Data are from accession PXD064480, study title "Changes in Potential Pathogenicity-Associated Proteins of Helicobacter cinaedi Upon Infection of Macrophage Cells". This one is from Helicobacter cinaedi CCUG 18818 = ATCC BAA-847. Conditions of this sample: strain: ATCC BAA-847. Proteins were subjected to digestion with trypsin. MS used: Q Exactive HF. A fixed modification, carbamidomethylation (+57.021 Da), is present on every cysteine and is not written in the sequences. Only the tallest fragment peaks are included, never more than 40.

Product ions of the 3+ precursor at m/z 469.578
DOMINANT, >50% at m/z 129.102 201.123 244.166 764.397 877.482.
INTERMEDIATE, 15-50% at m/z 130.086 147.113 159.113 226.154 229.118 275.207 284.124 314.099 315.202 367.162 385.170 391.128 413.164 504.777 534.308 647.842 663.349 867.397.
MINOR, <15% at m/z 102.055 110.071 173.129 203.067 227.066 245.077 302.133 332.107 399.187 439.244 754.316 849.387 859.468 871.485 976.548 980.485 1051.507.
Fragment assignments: {"147.113": "y1 +K", "275.207": "y2 +K", "534.308": "y4 +CV", "663.349": "y5 +E", "764.397": "y6 +T", "877.482": "y7 +L", "439.244": "y7 2+", "976.548": "y8 +V", "229.118": "b2 +VE", "129.102": "y1-H2O", "130.086": "y1-NH3", "859.468": "y7-H2O", "413.164": "b4-H2O", "201.123": "a2", "203.067": "int DS", "227.066": "int ED-H2O", "245.077": "int ED", "284.124": "int DSV-H2O", "302.133": "int DSV", "314.099": "int EDS-H2O", "332.107": "int EDS", "391.128": "int TEC", "102.055": "E immonium"}
Best hit: VEDSVLTECVKK, almost certain
Mods: only the fixed ones | Calculated mass: 1405.7123 Da | Matched intensity: 67% | Backbone bonds with an ion: 8 of 11 | Protein match: S-adenosylmethionine synthase (metK, A0AAI8QG96) | Precursor neutral mass: 1405.712 Da
Likely interfering peptide: ISAGAHDNTLLAPK, 3+, precursor 469.92. Ions: y2 244.166, y3 315.202, b9 867.397, y8 871.485, b10 980.485